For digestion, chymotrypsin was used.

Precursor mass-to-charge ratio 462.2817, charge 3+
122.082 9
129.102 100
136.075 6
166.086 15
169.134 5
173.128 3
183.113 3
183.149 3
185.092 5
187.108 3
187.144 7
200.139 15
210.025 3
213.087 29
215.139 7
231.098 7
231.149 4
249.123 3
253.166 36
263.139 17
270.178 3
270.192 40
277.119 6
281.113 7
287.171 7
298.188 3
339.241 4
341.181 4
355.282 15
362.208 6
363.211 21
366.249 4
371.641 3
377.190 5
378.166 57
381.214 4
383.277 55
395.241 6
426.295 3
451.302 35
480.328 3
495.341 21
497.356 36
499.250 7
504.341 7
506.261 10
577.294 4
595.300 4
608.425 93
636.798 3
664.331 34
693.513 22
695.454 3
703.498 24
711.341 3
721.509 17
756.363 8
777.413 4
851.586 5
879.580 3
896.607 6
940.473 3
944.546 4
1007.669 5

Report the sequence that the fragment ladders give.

Neutral mass 1383.823 Da (precursor m/z 462.2817, 3+).

y series, C-terminal end first, starting from the mass of water plus a proton (19.018):
y1 166.086: +147.068 = F
y2 281.113: +115.027 = D
y3 378.166: +97.053 = P
y4 506.261: +128.095 = K
y5 577.294: +71.033 = A
y6 664.331: +87.037 = S
y7 777.413: +113.082 = L/I
From the end of the y ladder to the whole peptide (MH+): 607.42 = a gap, left open

Beginning at a proton (1.007), read the b ions from the N-terminus:
b2 270.192: +269.185 = possibly L/I + R (order not shown)
b3 383.277: +113.085 = L/I
b4 480.328: +97.051 = P
b5 608.425: +128.097 = K
b6 721.509: +113.084 = L/I
b8 879.580: +158.071 = possibly A + S, or G + T (order not shown)
b9 1007.669: +128.089 = K
Difference between MH+ less water and the last b ion: 359.15 = a gap, left open

These steps get as far as [gap 269.185]LPKLSAKPDF, leaving the gaps open. Any L could be I.

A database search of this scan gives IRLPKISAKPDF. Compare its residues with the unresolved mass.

IR accounts for the 269.185 gap (calc. 269.185).
Total: 1383.824 Da calculated, 1383.823 Da from the precursor.

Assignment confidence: 0.99
Fragment annotation:
166.086	y1
281.113	y2
378.166	y3
506.261	y4
577.294	y5
664.331	y6
777.413	y7
270.192	b2
383.277	b3
480.328	b4
608.425	b5
721.509	b6
879.580	b8
1007.669	b9
504.341	b9(2+)
253.166	b2-NH3
366.249	b3-NH3
703.498	b6-H2O
355.282	a3
693.513	a6
851.586	a8
185.092	int PD-CO
200.139	int AK
213.087	int PD
287.171	int SAK
339.241	int LPK
341.181	int KPD
495.341	int RLPK